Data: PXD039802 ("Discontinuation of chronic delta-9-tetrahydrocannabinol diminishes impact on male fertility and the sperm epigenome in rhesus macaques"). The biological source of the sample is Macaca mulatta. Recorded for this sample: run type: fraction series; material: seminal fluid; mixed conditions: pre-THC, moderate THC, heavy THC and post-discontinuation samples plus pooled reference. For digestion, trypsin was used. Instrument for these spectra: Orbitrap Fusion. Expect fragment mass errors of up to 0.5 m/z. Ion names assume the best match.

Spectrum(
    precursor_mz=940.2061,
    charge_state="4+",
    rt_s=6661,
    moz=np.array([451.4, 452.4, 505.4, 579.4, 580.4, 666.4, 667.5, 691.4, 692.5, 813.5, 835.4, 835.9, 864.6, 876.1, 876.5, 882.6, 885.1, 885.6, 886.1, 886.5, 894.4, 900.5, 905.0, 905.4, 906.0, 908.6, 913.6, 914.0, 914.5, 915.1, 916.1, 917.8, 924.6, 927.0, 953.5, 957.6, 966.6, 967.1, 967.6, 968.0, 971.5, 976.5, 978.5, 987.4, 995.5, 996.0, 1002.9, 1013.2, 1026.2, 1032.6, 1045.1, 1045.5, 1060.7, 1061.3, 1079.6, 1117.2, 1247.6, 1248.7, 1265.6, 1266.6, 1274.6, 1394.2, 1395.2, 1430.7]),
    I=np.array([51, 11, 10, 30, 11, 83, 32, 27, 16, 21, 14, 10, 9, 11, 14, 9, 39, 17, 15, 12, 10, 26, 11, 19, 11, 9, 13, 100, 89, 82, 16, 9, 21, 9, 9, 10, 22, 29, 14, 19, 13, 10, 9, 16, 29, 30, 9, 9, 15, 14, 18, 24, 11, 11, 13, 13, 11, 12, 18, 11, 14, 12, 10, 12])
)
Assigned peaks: 451.4 y1, 579.4 y2, 666.4 y3, 813.5 y4, 900.5 y5, 971.5 y6, 885.1 y13++, 966.6 y14++, 505.4 b2, 691.4 b3, 978.5 b6, 1079.6 b7, 1265.6 b9, 914.0 b14++, 995.5 b15++, 1045.1 b16++, 1394.2 b22++, 905.0 b14-H2O++, 835.4 a5 or y12++, 452.4 y1 13C, 580.4 y2 13C, 667.5 y3 13C, 692.5 b3 13C, 1266.6 b9 13C
Call: (tmtpro)-SLWN(deam)GDTGEC(cam)TDNAYVDTQLQIASFSQK(tmtpro)
Est. probability: 90%
Runners-up: -
Theoretical neutral mass: 3756.8074 Da | Precursor error: -3.2 ppm | Intensity explained: 48% | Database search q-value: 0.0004 | Species: Macaca mulatta | Measured neutral mass: 3756.795 Da